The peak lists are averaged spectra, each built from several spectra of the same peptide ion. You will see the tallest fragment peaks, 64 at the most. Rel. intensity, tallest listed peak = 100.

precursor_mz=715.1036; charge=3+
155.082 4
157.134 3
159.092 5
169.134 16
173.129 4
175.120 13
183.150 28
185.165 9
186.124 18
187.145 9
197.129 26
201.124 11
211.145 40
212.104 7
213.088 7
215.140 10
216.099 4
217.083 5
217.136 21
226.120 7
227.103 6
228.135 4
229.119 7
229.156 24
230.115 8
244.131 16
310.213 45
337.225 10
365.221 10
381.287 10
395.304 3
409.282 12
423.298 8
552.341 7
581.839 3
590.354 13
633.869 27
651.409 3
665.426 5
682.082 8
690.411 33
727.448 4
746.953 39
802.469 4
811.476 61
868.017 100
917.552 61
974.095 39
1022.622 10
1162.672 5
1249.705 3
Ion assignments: {"y1": 175.120, "y6": 727.448, "y10++": 590.354, "y11++": 633.869, "y12++": 690.411, "y13++": 746.953, "y14++": 811.476, "y15++": 868.017, "y16++": 917.552, "y17++": 974.095, "y18++": 1022.622, "y18+++": 682.082, "b2": 197.129, "b3": 310.213, "b4": 409.282, "b6": 651.409, "y3-H2O++": 186.124, "y10-NH3": 1162.672, "y10-NH3++": 581.839, "y11-NH3": 1249.705, "y14-H2O++": 802.469, "a2": 169.134, "a4": 381.287, "internal-LS-CO": 173.129, "internal-PL-CO": 183.150, "internal-IT-CO": 187.145, "internal-LS": 201.124, "internal-PL": 211.145, "internal-IT": 215.140, "internal-PLVL": 423.298, "internal-PLVLE": 552.341, "internal-PLVLEL": 665.426}
Rank 1: VPLVLELLSPAQRPLQITR
How sure: secure, 99%
Modifications: none
Formula: C98H171N27O26

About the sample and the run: Source organism: Escherichia coli. Spectra were acquired by HCD fragmentation.